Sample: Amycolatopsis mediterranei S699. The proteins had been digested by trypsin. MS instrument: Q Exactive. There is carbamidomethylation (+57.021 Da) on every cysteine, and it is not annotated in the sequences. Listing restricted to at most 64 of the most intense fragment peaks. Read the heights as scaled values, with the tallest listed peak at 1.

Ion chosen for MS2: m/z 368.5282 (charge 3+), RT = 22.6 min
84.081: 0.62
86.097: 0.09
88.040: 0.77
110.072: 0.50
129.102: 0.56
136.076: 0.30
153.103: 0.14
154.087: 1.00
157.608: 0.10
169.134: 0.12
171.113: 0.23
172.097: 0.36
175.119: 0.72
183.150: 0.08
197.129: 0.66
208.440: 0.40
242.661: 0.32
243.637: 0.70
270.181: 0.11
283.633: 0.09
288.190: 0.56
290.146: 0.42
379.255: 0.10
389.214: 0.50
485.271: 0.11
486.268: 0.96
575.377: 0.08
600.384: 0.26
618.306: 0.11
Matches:
  KVSTSDPVDR (90%)
Mods: none; Molecular formula: C45H78N14O18; Theoretical neutral mass: 1102.5619 Da; Matched intensity: 45%; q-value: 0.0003; Precursor neutral mass: 1102.563 Da
Annotated peaks: y1 = 175.119, y2 = 290.146, y3 = 389.214, y4 = 486.268, y4^2 = 243.637, b6 = 618.306, b5-H2O = 485.271, imm(K-NH3) = 84.081, imm(D) = 88.040